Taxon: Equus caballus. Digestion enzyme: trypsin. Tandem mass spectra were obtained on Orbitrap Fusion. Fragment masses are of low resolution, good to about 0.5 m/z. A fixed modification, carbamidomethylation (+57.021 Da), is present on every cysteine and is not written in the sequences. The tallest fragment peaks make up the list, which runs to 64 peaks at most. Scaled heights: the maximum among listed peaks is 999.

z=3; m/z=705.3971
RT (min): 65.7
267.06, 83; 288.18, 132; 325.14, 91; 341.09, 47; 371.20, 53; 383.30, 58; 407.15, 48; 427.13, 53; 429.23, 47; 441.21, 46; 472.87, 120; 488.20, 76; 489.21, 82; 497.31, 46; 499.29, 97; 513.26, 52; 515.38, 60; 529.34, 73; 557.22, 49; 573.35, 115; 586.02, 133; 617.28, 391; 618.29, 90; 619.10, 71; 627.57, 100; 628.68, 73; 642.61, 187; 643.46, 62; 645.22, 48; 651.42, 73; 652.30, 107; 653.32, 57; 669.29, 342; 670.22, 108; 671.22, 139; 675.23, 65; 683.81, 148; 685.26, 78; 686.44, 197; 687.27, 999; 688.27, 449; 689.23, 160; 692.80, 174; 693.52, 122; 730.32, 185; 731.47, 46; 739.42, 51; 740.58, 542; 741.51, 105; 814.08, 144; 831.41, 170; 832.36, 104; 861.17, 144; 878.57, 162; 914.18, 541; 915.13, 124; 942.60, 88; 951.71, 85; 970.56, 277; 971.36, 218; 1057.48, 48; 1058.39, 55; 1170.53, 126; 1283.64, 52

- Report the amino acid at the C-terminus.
  Arginine (R).

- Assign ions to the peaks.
  288.18 y2 | 488.20 y4 | 617.28 y5 | 730.32 y6 | 831.41 y7 | 472.87 y8++ | 627.57 y11++ | 951.71 y16++ | 1170.53 b10 | 586.02 b10++ | 1283.64 b11 | 642.61 b11++ | 692.80 b12++ | 814.08 b14++ | 878.57 b15++ | 914.18 b16++ | 970.56 b17++ | 341.09 y3-H2O | 739.42 y13-H2O++ | 942.60 y16-H2O++ | 740.58 b13-H2O++ | 618.29 y5 iso1 | 731.47 y6 iso1 | 832.36 y7 iso1

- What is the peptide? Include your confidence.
  IVYQDLEPVILTIEEAIR, high, 99%

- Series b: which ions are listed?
  b10, b11, b12, b14, b15, b16 and b17.